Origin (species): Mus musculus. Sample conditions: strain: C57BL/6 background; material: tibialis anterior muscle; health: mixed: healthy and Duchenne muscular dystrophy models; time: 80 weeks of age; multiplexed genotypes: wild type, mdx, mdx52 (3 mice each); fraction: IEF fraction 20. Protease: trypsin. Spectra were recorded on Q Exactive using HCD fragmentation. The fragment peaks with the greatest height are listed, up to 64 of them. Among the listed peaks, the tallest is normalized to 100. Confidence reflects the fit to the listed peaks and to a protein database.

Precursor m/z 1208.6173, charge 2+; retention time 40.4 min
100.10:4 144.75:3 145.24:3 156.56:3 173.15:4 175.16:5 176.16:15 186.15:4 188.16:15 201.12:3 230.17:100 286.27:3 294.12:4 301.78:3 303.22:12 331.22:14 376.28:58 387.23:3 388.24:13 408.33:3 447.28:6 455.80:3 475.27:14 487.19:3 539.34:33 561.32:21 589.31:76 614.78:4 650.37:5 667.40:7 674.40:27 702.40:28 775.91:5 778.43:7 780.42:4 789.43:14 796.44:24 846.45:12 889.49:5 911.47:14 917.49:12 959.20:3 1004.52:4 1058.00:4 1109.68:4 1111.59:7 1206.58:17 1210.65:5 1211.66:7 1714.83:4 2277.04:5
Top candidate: (tmt)-TGSNISGASSDVSLDEQYK(tmt) (confidence 99%)
Mods: a TMT 6/10/11-plex tag on the N-terminus and a TMT 6/10/11-plex tag on K19 | Monoisotopic mass: 2415.2171 Da | Error: +1.2 ppm | Precursor neutral mass: 2415.220 Da | Residues the ladder does not order: S10-D11, S13-L14
Peak identities:
internal-IS 201.12
intact tag 230.17
a1 303.22
b1 331.22
y1 376.28
b2 388.24
a3 447.28
b3 475.27
y2 539.34
a4 561.32
b4 589.31
y3-NH3 650.37
y3 667.40
a5 674.40
b5 702.40
y4-H2O 778.43
b6 789.43
y4 796.44
b7 846.45
a8 889.49
y5 911.47
b8 917.49
b9 1004.52
y7 1111.59
b11 1206.58
y8 1210.65
y8 M+1 1211.66
y14 1714.83